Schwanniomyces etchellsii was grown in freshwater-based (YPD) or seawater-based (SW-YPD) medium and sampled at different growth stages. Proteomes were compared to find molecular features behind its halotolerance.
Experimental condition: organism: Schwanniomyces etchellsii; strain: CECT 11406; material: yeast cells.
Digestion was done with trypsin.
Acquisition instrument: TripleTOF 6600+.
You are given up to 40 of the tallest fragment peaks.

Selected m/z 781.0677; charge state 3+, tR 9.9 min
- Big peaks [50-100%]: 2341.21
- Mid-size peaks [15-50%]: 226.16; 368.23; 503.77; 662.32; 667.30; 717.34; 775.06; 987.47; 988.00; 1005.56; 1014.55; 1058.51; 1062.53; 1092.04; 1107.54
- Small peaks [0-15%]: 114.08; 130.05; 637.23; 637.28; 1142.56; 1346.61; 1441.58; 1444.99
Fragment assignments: y20(2+) = 987.47, y22(2+) = 1058.51, b2 = 226.16, b4 = 368.23, b22(2+) = 1062.53, prec-H2O(3+) = 775.06
Candidate: KPAAPSGTGTSRPQSPFVAGNDAK
Estimated probability: 0.60
Alternatives: anything else (0.40)